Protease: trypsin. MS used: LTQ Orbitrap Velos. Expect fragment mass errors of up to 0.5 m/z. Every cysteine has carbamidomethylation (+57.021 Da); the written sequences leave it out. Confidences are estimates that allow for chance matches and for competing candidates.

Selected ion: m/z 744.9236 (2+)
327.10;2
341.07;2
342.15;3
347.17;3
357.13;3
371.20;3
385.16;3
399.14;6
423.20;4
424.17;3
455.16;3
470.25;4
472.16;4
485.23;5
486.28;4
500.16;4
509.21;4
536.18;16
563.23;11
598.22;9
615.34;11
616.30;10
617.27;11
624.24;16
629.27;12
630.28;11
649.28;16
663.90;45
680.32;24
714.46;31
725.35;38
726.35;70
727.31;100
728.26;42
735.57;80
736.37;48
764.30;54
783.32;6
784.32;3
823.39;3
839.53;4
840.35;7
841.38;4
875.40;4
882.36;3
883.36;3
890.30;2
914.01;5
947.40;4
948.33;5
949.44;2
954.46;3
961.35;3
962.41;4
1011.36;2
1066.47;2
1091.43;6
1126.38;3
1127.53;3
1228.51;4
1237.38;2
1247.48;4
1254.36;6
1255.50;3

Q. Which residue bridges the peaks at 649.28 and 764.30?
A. Observed 115.02, residue mass 115.03, matched to aspartate (D).

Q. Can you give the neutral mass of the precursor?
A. That works out to 1487.833 Da: (m/z − 1.00728) × 2.

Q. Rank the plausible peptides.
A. FLR[Label:13C(6)]PEDPTR[Label:13C(6)]PSR[Label:13C(6)], 0.99

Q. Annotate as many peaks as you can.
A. 735.57 prec-H2O++, 764.30 b6, 725.35 y6, 649.28 b5, 615.34 y10++, 563.23 b9++, 840.35 y7, 485.23 y8++, 841.38 y7 isotope, 962.41 b8, 1228.51 y10, 509.21 y4-H2O, 423.20 b3, 347.17 y3-H2O, 823.39 y7-NH3, 1066.47 y9

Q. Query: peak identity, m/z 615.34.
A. Peak at m/z 615.34, assigned y10++: the last 10 residues (RPEDPTRPSR), charge 2+.

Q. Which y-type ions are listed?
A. y6, y7, y8, y9 and y10.

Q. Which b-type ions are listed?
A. b3, b5, b6, b8 and b9.

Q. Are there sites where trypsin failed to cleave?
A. Zero.